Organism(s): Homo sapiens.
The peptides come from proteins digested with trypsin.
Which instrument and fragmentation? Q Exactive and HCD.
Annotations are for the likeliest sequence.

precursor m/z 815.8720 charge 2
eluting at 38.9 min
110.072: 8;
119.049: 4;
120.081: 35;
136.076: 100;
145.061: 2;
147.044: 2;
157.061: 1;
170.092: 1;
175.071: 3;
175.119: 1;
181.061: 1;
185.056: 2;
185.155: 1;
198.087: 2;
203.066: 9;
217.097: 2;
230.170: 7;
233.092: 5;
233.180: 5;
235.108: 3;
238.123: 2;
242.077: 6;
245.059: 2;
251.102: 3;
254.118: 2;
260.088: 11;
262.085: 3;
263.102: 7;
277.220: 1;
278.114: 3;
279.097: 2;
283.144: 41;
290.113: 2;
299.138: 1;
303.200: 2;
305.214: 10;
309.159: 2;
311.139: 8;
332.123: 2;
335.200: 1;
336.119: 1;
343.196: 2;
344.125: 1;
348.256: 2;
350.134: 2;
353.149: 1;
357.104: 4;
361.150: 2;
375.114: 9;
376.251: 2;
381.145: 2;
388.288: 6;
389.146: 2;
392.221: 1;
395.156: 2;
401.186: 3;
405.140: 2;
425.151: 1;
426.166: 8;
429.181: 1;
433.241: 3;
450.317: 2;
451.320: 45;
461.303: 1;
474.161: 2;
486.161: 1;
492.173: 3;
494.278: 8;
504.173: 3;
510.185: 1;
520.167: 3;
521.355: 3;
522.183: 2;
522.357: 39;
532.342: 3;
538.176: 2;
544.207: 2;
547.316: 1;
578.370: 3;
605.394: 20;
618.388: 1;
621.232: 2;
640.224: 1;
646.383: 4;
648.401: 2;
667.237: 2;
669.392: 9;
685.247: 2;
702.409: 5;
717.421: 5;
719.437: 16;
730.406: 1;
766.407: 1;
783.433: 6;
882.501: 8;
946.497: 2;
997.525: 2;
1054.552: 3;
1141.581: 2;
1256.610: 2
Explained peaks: 136.08 imm Y, 451.32 y1, 283.14 a2, 522.36 y2, 120.08 imm F, 605.39 y3-CH4SO, 719.44 y4-CH4SO, 260.09 internal DSG, 305.21 tag ion, 375.11 internal DSGD, 203.07 internal DS, 669.39 y3, 311.14 b2, 426.17 b3, 882.50 y5-CH4SO, 263.10 internal FD, 242.08 internal DSG-H2O, 783.43 y4, 235.11 internal FD-CO, 251.10 internal DY-CO, 175.07 internal DS-CO, 262.09 internal NM(+15.99), 278.11 internal YN, 1054.55 y7-CH4SO, 185.06 internal DS-H2O, 145.06 internal SG, 350.13 internal FDS, 997.53 y6-CH4SO, 685.25 b6, 1256.61 y9-CH4SO, 332.12 internal FDS-H2O, 1141.58 y8-CH4SO, 667.24 b6-H2O, 279.10 internal DY, 946.50 y5, 766.41 y4-NH3, 425.15 internal YNM(+15.99), 336.12 internal GDY
Plausible peptides:
1. YFDSGDYNM(+15.99)AK(+304.21): 0.99
Mods: oxidation on M9 and a TMTpro tag on K11 | Monoisotopic mass: 1629.7306 Da | Backbone bonds with an ion: 7 of 10 | Observed mass: 1629.729 Da | Stretches of unproven order: Y1-F2, S4-D6